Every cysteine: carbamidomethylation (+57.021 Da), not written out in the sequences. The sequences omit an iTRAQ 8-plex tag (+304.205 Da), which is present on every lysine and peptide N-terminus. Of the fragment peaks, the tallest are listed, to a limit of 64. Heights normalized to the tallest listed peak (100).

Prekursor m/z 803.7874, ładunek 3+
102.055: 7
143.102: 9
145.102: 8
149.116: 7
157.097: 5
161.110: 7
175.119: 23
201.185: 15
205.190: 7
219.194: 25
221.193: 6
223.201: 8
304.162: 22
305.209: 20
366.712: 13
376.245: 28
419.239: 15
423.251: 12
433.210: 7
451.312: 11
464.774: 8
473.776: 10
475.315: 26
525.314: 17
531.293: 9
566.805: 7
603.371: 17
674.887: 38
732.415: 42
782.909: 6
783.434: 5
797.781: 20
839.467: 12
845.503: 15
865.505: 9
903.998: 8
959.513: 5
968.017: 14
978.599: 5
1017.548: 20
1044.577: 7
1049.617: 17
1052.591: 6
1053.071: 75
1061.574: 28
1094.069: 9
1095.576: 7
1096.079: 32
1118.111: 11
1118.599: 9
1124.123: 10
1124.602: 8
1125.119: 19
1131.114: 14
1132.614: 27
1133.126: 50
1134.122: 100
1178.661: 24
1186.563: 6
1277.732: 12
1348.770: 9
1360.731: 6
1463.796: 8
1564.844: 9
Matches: {"AVQELTDAVEALKEER": 0.99}
Calculated mass: 2408.3372 Da; Precursor error: +1.3 ppm; Matched intensity: 49%; Backbone bonds with an ion: 15 of 15; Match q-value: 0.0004; Protein: Lipoprotein, type 6 (PHATRDRAFT_54971, B7G935); Observed mass: 2408.340 Da; Order taken from the database: none
Peaks accounted for: 175.119 y1 | 304.162 y2 | 433.210 y3 | 865.505 y4 | 978.599 y5 | 1049.617 y6 | 525.314 y6++ | 1178.661 y7 | 1277.732 y8 | 1348.770 y9 | 674.887 y9++ | 1463.796 y10 | 1564.844 y11 | 839.467 y12++ | 903.998 y13++ | 968.017 y14++ | 1017.548 y15++ | 376.245 b1 | 475.315 b2 | 603.371 b3 | 732.415 b4 | 845.503 b5 | 1061.574 b7 | 1132.614 b8 | 1360.731 b10 | 1118.111 b15++ | 959.513 y14-NH3++ | 1044.577 b14-H2O++ | 797.781 prec-H2O+++ | 102.055 immonium E | 305.209 whole tag

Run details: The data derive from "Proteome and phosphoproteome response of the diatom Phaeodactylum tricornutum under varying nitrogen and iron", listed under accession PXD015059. Sampled organism(s): Phaeodactylum tricornutum. The proteins were cleaved with trypsin. The experiment used LTQ Orbitrap Velos as its mass spectrometer.